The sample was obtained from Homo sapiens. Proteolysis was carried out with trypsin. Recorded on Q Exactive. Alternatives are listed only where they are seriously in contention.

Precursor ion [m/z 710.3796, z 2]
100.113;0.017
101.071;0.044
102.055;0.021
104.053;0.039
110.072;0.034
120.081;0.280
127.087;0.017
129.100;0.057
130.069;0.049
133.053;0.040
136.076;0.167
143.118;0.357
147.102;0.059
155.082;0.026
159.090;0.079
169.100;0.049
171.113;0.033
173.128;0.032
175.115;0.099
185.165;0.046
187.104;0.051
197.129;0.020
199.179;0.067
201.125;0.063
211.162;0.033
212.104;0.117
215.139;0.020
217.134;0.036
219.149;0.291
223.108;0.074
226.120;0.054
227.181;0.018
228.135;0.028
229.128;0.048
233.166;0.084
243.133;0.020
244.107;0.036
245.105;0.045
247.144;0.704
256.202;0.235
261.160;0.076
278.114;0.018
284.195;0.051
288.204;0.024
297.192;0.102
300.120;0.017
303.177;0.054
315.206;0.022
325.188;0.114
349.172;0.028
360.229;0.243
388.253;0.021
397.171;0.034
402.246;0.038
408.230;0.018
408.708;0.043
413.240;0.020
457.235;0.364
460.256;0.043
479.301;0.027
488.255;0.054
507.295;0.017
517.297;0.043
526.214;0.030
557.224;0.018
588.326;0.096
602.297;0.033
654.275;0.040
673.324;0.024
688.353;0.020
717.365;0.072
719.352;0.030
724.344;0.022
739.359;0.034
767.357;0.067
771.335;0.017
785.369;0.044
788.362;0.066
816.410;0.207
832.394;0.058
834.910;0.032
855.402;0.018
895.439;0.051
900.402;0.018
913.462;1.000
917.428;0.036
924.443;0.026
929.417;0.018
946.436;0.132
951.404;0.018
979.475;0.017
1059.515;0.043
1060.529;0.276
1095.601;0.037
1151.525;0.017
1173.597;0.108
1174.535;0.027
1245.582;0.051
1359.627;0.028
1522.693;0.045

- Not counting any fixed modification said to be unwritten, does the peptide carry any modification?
  No, there is none to report.

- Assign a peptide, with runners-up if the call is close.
  1) VFIFPPSDEQLK: high

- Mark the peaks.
  101.071 -> Q immonium, 102.055 -> E immonium, 120.081 -> F immonium, 129.100 -> y1-H2O, 219.149 -> a2, 233.166 -> int(FI-CO), 247.144 -> b2, 261.160 -> int(FI), 300.120 -> int(PSD), 360.229 -> b3, 388.253 -> y3, 397.171 -> int(PPSD), 408.230 -> int(FIF), 408.708 -> y7^2, 457.235 -> y8^2, 479.301 -> a4, 507.295 -> b4, 517.297 -> y4, 526.214 -> int(PPSDE), 654.275 -> int(PPSDEQ), 719.352 -> y6, 816.410 -> y7, 895.439 -> y8-H2O, 913.462 -> y8, 1060.529 -> y9, 1173.597 -> y10

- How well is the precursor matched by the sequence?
  The computed m/z is 710.3796; the error is therefore +0.1 ppm.

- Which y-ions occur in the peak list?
  y3, y4, y6, y7, y8, y9 and y10.